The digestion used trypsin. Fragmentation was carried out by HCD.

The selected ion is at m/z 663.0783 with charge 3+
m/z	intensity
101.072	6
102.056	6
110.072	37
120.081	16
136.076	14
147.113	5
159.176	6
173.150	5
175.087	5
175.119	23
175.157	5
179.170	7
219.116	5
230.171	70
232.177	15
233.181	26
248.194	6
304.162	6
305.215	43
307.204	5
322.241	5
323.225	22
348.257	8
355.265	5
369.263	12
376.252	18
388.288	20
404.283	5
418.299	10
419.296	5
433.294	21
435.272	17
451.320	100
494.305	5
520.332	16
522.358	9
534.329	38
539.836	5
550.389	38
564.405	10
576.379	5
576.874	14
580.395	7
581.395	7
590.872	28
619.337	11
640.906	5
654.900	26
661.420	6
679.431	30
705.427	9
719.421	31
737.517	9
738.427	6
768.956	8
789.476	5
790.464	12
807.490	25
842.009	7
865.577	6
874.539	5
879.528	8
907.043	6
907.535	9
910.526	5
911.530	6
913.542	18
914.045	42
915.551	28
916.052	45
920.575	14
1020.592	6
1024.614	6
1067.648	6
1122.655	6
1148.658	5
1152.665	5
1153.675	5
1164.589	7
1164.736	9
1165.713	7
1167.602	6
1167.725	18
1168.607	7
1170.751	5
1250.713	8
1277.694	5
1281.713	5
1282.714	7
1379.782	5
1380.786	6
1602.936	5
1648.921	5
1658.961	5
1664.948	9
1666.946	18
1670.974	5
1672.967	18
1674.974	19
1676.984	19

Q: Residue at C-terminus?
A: It is lysine (K).

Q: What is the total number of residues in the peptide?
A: The peptide is 8 residues long.

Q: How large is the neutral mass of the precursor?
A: 1986.213 Da, obtained as 3 × (m/z − 1.00728).

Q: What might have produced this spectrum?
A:
#1 [TMTpro]-K[TMTpro]QW[Oxidation]LQEVK[TMTpro] | 90%

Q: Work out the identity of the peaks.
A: 451.320: y1; 305.215: intact tag; 534.329: b3++; 550.389: y2; 719.421: b6++; 679.431: y3; 590.872: b4++; 654.900: b5++; 807.490: y4; 433.294: b2++; 920.575: y5; 790.464: y4-NH3; 369.263: b1++; 737.517: b1; 768.956: b7++; 1250.713: y7; 661.420: y3-H2O; 101.072: imm Q; 1122.655: y6; 865.577: b2; 1067.648: b3; 102.056: imm E; 789.476: y4-H2O

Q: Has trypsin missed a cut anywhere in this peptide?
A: missed=1; after K1.

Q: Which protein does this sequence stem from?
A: Aspartate aminotransferase, mitochondrial (GOT2, P00505, Homo sapiens), residues 338 to 345.

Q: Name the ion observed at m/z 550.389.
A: m/z 550.389 is assigned as y2, that is, the last 2 residues (VK), charge 1+.

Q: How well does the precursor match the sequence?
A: m/z (calc) = 663.0767; error = +2.4 ppm.